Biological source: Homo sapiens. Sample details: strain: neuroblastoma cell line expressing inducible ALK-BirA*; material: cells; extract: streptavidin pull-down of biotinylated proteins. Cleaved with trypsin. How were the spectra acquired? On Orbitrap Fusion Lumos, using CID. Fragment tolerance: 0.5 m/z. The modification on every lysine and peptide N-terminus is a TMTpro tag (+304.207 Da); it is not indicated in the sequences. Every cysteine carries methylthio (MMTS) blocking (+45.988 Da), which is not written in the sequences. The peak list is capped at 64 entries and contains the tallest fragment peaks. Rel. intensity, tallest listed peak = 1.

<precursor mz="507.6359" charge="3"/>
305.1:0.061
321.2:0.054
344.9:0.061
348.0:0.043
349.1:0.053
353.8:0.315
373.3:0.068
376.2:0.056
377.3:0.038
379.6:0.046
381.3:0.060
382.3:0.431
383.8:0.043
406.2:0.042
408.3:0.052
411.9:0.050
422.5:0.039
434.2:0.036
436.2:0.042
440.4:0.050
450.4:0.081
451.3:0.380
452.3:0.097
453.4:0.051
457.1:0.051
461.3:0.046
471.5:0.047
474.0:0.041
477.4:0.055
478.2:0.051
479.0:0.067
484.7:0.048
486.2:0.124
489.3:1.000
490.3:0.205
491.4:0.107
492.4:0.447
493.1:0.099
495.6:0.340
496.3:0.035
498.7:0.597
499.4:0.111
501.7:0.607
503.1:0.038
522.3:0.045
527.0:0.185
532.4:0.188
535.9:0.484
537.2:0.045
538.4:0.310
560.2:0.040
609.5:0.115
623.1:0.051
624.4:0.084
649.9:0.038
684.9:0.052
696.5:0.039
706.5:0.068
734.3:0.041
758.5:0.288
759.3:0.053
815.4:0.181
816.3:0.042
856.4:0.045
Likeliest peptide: VQPEGPASK
Match confidence: 99%
Other possibilities: none
Formula: C55[13C]14H115N13[15N]4O20
Calculated mass: 1519.8855 Da
Matched intensity: 52%
Bond coverage: 6 of 8
Protein: Erbin (ERBIN, Q96RT1)
Location: 1359-1367
Residues the ladder does not order: V1-Q2, P3-E4
Assignments:
ion	m/z
y4(2+)	353.8
y5(2+)	382.3
y1	451.3
y1 isotope	452.3
b7(2+)	492.4
y7(2+)	495.6
precursor-H2O(3+)	501.7
b8-H2O(2+)	527.0
b2	532.4
b8(2+)	535.9
y2	538.4
y3	609.5
y4	706.5
b4	758.5
b4 isotope	759.3
b5	815.4
b5 isotope	816.3